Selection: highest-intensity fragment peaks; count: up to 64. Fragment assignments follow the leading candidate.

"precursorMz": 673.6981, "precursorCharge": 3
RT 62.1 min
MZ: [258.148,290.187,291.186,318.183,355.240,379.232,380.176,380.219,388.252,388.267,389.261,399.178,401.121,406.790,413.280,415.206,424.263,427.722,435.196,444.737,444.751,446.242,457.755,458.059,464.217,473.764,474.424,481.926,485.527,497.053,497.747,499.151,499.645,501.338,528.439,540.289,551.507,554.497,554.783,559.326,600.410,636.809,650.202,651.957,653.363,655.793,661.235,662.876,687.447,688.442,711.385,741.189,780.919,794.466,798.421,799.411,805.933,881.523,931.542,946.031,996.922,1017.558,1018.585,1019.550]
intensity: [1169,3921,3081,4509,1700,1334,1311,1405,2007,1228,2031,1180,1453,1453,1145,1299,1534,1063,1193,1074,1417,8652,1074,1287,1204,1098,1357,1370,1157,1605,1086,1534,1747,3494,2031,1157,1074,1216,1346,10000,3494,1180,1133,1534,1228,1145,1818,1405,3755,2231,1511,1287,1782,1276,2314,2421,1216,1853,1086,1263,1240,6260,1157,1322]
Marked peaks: y3 = 388.25, y4 = 501.34, y5 = 600.41, y6 = 687.45, y9 = 1017.56, b2 = 318.18, b3 = 446.24, b4 = 559.33, y2-17 = 258.15, a2 = 290.19, int SVLI = 413.28
Matches:
* [Carbamidomethyl]-FIQLLSDQSDQSVLIQK: likely, 75%
* anything else: unlikely, 25%

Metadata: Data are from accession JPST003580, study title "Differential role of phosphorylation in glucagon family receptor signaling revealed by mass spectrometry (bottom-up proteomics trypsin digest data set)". Derived from Homo sapiens. Sample details: strain: FreeStyle 293-F; material: cells; treatment: vehicle (DMSO); time: 10 min. The enzyme used for digestion was trypsin.